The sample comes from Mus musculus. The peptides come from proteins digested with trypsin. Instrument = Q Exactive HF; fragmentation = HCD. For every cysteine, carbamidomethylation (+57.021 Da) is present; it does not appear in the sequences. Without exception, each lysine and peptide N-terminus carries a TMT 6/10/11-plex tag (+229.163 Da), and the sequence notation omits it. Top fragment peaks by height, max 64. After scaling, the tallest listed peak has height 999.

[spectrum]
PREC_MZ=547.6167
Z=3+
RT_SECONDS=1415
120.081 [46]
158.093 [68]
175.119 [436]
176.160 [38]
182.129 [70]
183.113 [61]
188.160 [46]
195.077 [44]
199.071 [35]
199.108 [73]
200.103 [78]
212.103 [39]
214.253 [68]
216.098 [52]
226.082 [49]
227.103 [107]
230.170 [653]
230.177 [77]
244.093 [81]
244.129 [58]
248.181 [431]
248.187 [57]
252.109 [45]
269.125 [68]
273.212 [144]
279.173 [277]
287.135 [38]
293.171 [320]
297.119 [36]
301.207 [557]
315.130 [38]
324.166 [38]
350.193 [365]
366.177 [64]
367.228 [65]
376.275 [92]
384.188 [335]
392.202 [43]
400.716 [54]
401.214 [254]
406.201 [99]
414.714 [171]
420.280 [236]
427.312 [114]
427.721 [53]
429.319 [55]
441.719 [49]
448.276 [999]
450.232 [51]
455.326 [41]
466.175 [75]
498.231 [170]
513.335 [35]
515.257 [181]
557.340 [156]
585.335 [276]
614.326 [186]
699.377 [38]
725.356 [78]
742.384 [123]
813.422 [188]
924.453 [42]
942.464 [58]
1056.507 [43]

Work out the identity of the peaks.
175.12: y(1) +R | 401.21: y(3) +PE | 515.26: y(4) +N | 614.33: y(5) +V | 742.38: y(6) +Q | 813.42: y(7) +A | 942.46: y(8) +E | 1056.51: y(9) +N | 301.21: b(1) +A | 448.28: b(2) +F | 585.34: b(3) +H | 293.17: b(3)++ | 699.38: b(4) +N | 350.19: b(4)++ | 414.71: b(5)++ +E | 450.23: b(6)++ +A | 158.09: y(1)-NH3 | 287.14: y(2)-NH3 | 384.19: y(3)-NH3 | 498.23: y(4)-NH3 | 725.36: y(6)-NH3 | 924.45: y(8)-H2O | 406.20: b(5)-NH3++ | 441.72: b(6)-NH3++ | 273.21: a(1) | 420.28: a(2) | 557.34: a(3) | 199.11: internal PE-CO | 200.10: internal AQ | 212.10: internal NP | 216.10: internal NE-CO | 226.08: internal NE-H2O | 227.10: internal PE | 244.09: internal NE | 252.11: internal HN | 297.12: internal NEA-H2O | 315.13: internal NEA | 120.08: imm. F | 230.17: tag ion

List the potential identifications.
AFHNEAQVNPER [0.99]